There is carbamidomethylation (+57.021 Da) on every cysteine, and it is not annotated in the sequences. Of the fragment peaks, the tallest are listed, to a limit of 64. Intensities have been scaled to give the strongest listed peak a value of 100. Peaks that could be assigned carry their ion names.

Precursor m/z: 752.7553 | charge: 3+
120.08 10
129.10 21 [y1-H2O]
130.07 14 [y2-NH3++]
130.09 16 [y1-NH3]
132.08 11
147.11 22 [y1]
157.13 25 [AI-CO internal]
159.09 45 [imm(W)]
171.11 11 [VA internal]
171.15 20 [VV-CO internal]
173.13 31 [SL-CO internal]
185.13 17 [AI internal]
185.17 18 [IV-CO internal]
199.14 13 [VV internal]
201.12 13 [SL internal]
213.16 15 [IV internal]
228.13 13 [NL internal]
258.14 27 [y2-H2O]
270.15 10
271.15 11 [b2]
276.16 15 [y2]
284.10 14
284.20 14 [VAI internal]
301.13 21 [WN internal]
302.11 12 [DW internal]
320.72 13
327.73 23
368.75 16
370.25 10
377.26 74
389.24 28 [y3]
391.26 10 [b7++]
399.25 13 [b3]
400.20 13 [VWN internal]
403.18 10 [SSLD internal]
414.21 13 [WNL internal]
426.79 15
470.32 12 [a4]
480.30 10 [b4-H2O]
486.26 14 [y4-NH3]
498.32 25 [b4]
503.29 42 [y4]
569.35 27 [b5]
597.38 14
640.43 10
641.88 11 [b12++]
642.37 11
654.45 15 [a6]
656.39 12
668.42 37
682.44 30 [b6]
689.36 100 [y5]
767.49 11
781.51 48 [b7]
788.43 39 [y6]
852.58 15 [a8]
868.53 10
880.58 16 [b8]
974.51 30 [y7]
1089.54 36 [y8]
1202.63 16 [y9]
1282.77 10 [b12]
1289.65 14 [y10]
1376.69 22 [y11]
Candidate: RNKVAIVVSSLDWVWNLEK - 99%
Formula: C104H166N28O28 | Precursor mass error: +0.6 ppm | Intensity explained: 77% | Bond coverage: 17 of 18 | Protein: Leucine-rich repeat transmembrane neuronal protein 1 (LRRTM1, Q86UE6) | Location: 242-260 | Taxon: Homo sapiens

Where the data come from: The analysed material came from Homo sapiens. Proteolytic enzyme: trypsin. Fragmentation was carried out by HCD.